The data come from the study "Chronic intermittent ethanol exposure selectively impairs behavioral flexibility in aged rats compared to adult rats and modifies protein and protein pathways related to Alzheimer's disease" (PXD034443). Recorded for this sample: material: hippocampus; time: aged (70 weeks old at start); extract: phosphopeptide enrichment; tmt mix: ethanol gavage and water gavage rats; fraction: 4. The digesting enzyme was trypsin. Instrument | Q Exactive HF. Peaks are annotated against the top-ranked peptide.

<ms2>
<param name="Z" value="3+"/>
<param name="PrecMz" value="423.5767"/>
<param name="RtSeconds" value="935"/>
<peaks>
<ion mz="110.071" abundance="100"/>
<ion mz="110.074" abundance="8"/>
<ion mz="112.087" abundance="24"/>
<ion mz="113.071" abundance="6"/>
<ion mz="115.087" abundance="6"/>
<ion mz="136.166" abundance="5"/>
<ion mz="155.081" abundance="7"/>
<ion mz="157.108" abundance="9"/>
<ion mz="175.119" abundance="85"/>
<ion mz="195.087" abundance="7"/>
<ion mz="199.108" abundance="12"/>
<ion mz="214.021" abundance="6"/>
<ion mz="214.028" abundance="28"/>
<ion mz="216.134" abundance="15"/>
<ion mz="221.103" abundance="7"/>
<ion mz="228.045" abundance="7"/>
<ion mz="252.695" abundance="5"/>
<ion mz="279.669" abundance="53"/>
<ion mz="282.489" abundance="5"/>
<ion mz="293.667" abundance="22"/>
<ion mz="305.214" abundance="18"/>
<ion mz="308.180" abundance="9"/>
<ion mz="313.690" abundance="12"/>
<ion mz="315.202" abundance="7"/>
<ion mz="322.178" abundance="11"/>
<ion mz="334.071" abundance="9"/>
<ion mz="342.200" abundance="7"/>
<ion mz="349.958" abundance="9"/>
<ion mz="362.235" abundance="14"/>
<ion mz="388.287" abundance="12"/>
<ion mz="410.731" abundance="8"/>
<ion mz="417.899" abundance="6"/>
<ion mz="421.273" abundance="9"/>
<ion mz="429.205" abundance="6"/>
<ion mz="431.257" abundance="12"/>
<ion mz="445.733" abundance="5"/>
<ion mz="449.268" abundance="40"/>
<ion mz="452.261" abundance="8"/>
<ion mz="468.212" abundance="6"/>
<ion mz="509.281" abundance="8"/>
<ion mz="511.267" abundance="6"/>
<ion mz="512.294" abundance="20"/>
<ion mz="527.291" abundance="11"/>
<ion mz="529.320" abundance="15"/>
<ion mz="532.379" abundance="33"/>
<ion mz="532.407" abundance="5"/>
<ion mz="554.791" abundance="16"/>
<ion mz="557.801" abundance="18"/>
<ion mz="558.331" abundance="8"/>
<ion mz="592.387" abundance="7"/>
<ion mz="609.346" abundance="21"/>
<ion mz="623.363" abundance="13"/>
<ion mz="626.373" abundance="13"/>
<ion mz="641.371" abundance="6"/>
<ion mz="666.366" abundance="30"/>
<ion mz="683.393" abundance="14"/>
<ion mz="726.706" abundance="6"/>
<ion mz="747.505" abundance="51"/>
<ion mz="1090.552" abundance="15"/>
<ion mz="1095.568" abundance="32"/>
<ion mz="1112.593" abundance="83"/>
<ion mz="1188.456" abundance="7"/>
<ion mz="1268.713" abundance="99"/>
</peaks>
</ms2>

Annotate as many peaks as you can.
175.119: y1 +R | 529.320: y4 +PTR | 626.373: y5 +P | 313.690: y5++ | 683.393: y6 +G | 342.200: y6++ | 410.731: y7++ +H | 362.235: b1 +[+304.2071]-G | 449.268: b2 +S | 293.667: b3++ +H | 322.178: b4++ +G | 157.108: y1-H2O | 512.294: y4-NH3 | 609.346: y5-NH3 | 666.366: y6-NH3 | 445.733: y8-NH3++ | 431.257: b2-H2O | 421.273: a2 | 558.331: a3 | 417.899: prec-NH3+++ | 1268.713: prec | 452.261: int(PPTR) | 110.071: immonium H | 112.087: immonium R-NH3 | 305.214: intact tag

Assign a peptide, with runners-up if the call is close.
[+304.2071]-GSHGPPTRR
Estimated confidence: 99%
Alternative assignments: none in contention

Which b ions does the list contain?
b1, b2, b3 and b4.

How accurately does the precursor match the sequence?
Theory gives m/z 423.5763; the error is then +1.0 ppm.

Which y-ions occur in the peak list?
y1, y4, y5, y6 and y7.